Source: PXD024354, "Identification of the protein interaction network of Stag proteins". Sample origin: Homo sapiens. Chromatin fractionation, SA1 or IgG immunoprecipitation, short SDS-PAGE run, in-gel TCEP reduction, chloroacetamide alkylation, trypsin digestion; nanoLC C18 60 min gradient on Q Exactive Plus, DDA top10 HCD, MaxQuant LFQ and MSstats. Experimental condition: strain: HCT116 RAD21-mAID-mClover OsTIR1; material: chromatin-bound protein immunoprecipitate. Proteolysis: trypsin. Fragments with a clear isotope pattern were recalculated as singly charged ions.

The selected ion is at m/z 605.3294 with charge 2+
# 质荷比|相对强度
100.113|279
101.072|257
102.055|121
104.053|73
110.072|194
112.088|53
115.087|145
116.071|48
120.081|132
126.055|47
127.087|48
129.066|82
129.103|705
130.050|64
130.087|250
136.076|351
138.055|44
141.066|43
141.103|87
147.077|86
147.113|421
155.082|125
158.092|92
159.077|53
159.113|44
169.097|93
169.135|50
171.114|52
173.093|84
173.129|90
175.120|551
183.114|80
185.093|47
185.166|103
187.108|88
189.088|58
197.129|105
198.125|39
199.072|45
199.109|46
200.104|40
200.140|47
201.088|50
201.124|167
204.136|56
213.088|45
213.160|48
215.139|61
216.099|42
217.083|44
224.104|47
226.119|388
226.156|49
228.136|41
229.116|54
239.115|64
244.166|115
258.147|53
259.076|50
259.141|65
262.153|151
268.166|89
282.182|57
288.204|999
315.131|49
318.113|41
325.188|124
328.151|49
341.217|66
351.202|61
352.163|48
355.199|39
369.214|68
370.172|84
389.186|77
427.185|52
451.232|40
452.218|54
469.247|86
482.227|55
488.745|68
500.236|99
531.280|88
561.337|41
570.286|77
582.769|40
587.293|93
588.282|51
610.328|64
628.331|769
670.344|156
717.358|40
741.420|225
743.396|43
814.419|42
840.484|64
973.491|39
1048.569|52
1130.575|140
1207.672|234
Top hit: SGPQVIPPASEK
Certainty: probable, 90%
Theoretical neutral mass: 1208.6401 Da
From protein: Beta/gamma crystallin domain-containing protein 1 (CRYBG1, Q9Y4K1)
Position in protein: 1025-1036
Taxon: Homo sapiens
Measured neutral mass: 1208.644 Da
Order taken from the database: S1-Q4, P8-E11
Identified fragments: 101.07 [imm Q], 102.06 [imm E], 129.10 [y1-H2O], 130.09 [y1-NH3], 147.11 [y1], 224.10 [b3-H2O], 258.15 [y2-H2O], 325.19 [PQV internal], 341.22 [QVI internal], 352.16 [b4-H2O], 370.17 [b4], 451.23 [b5-H2O], 452.22 [b5-NH3], 469.25 [b5], 482.23 [PPASE internal], 531.28 [y5], 610.33 [y6-H2O], 628.33 [y6], 741.42 [y7], 840.48 [y8], 1048.57 [y10-NH3]